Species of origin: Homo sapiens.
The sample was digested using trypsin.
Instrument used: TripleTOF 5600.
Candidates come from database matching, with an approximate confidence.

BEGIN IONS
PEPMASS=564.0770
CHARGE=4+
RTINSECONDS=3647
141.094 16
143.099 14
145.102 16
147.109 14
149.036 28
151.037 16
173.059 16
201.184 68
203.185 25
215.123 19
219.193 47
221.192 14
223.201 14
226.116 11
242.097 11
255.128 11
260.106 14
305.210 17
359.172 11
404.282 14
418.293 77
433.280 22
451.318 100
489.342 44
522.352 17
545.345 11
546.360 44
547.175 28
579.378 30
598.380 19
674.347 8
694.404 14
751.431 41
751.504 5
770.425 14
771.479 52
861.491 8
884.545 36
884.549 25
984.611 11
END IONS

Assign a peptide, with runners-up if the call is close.
[iTRAQ8plex]-LAGPQLVQMFIGDGAK[iTRAQ8plex] [secure]

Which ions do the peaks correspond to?
451.318 = y1 | 522.352 = y2 | 579.378 = y3 | 694.404 = y4 | 751.431 = y5 | 418.293 = b1 | 489.342 = b2 | 546.360 = b3 | 771.479 = b5 | 884.549 = b6 | 260.106 = internal QM

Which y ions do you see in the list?
y1, y2, y3, y4 and y5.

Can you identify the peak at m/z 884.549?
mz=884.549; ion=b6; description=the first 6 residues (LAGPQL), charge 1+